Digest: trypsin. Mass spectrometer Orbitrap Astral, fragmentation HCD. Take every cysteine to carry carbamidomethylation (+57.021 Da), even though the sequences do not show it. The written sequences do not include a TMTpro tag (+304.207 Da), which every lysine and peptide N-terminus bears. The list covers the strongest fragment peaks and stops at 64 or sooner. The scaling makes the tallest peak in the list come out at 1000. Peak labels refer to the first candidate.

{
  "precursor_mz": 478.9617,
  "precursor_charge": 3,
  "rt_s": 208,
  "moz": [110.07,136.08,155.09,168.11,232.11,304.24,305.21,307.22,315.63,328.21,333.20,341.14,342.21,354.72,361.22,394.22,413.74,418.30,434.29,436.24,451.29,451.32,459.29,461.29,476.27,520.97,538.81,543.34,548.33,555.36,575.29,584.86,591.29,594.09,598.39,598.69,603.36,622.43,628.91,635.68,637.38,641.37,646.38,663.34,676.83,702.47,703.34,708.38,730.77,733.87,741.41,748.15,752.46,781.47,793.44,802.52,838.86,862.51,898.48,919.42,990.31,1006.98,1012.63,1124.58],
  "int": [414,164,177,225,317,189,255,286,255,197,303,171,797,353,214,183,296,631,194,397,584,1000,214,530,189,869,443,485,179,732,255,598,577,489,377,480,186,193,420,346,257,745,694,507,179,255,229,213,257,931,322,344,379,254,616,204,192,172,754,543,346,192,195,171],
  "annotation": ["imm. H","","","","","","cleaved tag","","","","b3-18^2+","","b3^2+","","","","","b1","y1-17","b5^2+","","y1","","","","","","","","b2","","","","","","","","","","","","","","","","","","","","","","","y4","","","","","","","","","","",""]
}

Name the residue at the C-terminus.
Lysine, i.e. K.

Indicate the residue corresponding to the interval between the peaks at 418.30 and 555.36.
The gap equals 137.06 and corresponds to histidine (H), which has a residue mass of 137.06.

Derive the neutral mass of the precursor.
1433.863 Da = 3 × (m/z − 1.00728).

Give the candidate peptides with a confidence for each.
LHQMGIK, highly likely, 95%

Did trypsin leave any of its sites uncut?
Count: 0.

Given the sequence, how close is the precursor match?
Theoretical m/z 478.9631; mass error -2.9 ppm.